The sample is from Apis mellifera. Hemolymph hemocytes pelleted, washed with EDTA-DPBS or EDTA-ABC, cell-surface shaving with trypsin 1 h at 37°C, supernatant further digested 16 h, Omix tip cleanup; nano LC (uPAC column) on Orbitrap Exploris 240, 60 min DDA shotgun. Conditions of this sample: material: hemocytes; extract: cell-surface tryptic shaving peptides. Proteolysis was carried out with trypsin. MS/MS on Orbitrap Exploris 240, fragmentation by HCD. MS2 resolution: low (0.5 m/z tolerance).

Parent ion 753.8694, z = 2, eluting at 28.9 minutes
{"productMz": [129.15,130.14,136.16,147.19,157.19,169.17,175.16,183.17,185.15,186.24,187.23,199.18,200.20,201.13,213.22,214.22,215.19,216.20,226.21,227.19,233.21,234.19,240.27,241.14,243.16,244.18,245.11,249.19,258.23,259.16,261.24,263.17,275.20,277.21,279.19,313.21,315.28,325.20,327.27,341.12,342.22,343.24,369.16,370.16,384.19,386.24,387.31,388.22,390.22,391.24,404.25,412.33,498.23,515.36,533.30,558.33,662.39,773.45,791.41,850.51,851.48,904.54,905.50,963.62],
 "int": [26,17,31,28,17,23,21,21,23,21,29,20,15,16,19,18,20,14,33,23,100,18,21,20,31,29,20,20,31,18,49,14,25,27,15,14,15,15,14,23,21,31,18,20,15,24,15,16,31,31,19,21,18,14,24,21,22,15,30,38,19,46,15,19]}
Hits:
1. IFENVIEEEEQK: 0.99
Formula: C66H103N15O25 | Calculated mass: 1505.7250 Da | Mass error: -0.5 ppm | Intensity explained: 34% | Bonds covered: 9 of 11 | From protein: KH domain-containing protein akap-1 (724955, A0A7M7LND5) | Location: 173-184 | Protein's organism: Apis mellifera | Observed mass: 1505.724 Da
Assigned peaks: y1 (147.19) | y2 (275.20) | y3 (404.25) | y4 (533.30) | y5 (662.39) | y6 (791.41) | y7 (904.54) | b2 (261.24) | b3 (390.22) | y1-H2O (129.15) | y2-NH3 (258.23) | y3-H2O (386.24) | b2-H2O (243.16) | a2 (233.21) | y7 M+1 (905.50)